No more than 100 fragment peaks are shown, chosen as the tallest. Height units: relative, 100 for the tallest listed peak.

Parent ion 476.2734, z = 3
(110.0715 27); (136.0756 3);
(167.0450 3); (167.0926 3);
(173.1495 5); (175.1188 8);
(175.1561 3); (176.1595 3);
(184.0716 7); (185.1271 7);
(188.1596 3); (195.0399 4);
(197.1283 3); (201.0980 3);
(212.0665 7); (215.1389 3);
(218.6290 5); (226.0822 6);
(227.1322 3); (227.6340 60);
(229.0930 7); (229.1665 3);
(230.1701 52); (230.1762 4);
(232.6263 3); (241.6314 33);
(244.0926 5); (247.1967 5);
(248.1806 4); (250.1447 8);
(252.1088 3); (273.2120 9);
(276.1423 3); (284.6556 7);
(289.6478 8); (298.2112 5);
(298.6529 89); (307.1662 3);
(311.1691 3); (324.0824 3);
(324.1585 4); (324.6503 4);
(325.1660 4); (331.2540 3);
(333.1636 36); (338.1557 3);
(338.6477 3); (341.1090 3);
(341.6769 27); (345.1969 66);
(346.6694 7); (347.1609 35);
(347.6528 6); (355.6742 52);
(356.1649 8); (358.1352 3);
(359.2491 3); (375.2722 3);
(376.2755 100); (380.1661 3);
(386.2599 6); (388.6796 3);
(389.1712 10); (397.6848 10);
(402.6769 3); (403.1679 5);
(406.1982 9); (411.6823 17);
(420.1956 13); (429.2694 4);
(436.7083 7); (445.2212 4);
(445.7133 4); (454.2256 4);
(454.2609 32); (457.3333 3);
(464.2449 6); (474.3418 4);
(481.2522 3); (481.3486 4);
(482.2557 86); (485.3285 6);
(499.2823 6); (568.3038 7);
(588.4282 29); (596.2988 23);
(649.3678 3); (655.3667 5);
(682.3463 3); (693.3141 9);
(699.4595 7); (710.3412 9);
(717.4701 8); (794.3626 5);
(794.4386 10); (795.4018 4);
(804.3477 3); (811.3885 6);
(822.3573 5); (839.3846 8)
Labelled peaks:
y1: 376.2755
y3: 588.4282
y4: 717.4701
b1: 345.1969
b2: 482.2557
b2 2+: 241.6314
b3: 596.2988
b3 2+: 298.6529
b4: 710.3412
b4 2+: 355.6742
b5: 839.3846
b5 2+: 420.1956
y1-NH3: 359.2491
y2-H2O: 457.3333
y4-H2O: 699.4595
b2-H2O: 464.2449
b2-H2O 2+: 232.6263
b3-H2O 2+: 289.6478
b4-NH3: 693.3141
b4-H2O 2+: 346.6694
b4-NH3 2+: 347.1609
b5-NH3: 822.3573
b5-NH3 2+: 411.6823
a2: 454.2609
a3: 568.3038
a4: 682.3463
a5: 811.3885
internal-NN-CO: 201.0980
internal-NE-H2O: 226.0822
internal-NN: 229.0930
internal-NE: 244.0926
internal-HN: 252.1088
internal-NNE: 358.1352
Imm-H: 110.0715
intact tag: 230.1701
First choice: [TMT6plex]-DHNNEIVK[TMT6plex]
Probability correct: 99%
Mods: a TMT 6/10/11-plex tag on the N-terminus and a TMT 6/10/11-plex tag on K8; Calculated monoisotopic mass: 1425.7982 Da; Taxon: Homo sapiens

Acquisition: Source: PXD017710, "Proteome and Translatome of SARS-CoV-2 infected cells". Sample: Homo sapiens. Protein cleavage by trypsin. The peptide ions were fragmented by HCD; the mass spectrometer was Q Exactive HF.